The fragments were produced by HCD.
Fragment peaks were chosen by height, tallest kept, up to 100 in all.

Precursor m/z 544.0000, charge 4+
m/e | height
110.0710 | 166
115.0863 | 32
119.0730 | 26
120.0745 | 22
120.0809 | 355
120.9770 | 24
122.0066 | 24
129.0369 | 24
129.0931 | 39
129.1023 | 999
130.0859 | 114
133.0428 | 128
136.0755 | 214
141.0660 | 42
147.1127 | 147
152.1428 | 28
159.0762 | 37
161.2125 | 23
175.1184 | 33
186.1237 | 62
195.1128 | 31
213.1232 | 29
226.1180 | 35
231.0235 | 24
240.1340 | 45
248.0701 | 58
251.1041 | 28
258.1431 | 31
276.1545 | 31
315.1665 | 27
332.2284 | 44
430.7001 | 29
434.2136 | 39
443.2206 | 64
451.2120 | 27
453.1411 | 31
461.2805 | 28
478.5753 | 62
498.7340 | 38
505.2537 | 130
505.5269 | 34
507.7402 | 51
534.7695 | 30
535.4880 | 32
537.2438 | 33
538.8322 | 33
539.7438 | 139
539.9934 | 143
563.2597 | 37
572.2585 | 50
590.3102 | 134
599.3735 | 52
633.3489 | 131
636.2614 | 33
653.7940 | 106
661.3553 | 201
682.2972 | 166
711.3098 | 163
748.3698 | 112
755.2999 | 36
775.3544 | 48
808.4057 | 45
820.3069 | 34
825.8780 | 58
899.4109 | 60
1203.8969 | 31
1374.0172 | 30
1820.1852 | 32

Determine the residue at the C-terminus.
Arginine [R].

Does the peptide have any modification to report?
The answer is yes: carbamidomethylation on C3 and carbamidomethylation on C15.

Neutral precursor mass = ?
Computed: 2171.971 Da. Method: (m/z − 1.00728) × 4.

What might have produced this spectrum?
KSC(+57.02)FTKDYEEHDKAC(+57.02)VR
Conf.: firm
Other candidates: none

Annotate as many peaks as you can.
110.0710 H immonium | 120.0809 F immonium | 133.0428 C(cam) immonium | 136.0755 Y immonium | 175.1184 y1 | 248.0701 SC(+57.02) internal | 315.1665 DKA internal | 434.2136 y3 | 443.2206 y7^2 | 498.7340 y8-H2O^2 | 505.2537 y4 | 507.7402 y8^2 | 537.2438 C(+57.02)FTK internal | 539.7438 precursor-NH3^4 | 539.9934 precursor-NH3^4+i | 563.2597 y9-H2O^2 | 572.2585 y9^2 | 633.3489 y5 | 636.2614 b10-NH3^2 | 653.7940 y10^2 | 682.2972 y16^3 | 711.3098 y11^2 | 748.3698 y6 | 775.3544 y12^2 | 825.8780 y13^2 | 899.4109 y14^2

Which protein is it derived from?
Macrophage colony-stimulating factor 1 (CSF1, P09603), residues 120 to 136.